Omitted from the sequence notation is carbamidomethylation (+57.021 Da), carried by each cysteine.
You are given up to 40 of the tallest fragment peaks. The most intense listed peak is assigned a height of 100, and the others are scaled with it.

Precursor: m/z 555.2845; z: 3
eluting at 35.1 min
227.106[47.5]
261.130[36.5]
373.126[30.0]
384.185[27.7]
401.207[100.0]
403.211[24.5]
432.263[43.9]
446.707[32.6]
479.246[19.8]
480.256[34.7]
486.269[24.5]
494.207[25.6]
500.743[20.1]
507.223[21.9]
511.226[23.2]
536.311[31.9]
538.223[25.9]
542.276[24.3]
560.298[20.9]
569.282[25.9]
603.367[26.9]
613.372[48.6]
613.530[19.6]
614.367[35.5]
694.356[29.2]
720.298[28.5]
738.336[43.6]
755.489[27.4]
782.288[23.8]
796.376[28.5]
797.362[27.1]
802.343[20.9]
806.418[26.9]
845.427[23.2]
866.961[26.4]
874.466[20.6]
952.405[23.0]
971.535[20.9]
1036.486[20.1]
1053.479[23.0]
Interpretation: LM[Oxidation]QAVDDYVLVPER
Conf.: fairly high, 90%
Formula: C73H118N18O24S | Monoisotopic mass: 1662.8287 Da | Precursor error: +1.8 ppm | Backbone bonds with an ion: 4 of 13
Ions assigned:
261.130,b2
384.185,y3-NH3
401.207,y3
613.372,y5
952.405,b8

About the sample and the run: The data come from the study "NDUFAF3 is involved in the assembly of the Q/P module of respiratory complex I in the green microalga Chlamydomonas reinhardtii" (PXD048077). This sample is of Chlamydomonas reinhardtii origin. Digestion enzyme: trypsin. Recorded on Q Exactive.